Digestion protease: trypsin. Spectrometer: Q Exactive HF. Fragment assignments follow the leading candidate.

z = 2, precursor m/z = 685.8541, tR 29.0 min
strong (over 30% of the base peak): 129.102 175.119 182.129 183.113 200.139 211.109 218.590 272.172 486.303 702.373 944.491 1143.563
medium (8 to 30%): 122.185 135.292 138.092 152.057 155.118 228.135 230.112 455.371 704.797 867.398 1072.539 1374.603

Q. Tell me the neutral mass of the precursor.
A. 1369.694 Da, found by subtracting 1.00728 from the m/z and multiplying the difference by 2.

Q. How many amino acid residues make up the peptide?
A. 12 amino acid residues.

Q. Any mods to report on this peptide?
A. No, nothing to report.

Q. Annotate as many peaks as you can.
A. y1 at 175.119, y2 at 272.172, y4 at 486.303, y6 at 702.373, y8 at 944.491, y9 at 1072.539, y10 at 1143.563, b2 at 228.135, b2-NH3 at 211.109, b8-H2O at 867.398, a2 at 200.139, internal-QT at 230.112

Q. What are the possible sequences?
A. QVAQNQTDTLPR
Certainty: very strong